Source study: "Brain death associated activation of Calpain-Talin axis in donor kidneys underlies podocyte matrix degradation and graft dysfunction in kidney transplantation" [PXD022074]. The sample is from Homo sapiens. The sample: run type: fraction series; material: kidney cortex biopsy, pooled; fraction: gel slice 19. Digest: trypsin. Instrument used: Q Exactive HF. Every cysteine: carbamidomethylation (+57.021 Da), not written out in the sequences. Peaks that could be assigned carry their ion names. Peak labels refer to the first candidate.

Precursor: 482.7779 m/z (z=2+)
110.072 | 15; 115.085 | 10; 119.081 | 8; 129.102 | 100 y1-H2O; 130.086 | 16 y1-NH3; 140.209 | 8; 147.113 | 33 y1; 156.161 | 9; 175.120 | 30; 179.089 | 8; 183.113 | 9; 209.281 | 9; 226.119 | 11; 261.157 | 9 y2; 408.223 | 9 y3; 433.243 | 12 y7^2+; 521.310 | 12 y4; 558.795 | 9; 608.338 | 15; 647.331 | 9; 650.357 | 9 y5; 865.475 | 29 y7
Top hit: VSKEIFNK, 99%
Mods: none
Matched intensity: 61%
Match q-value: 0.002
Source protein: Exosome complex component RRP46 (EXOSC5, Q9NQT4)
Taxon: Homo sapiens
Observed mass: 963.541 Da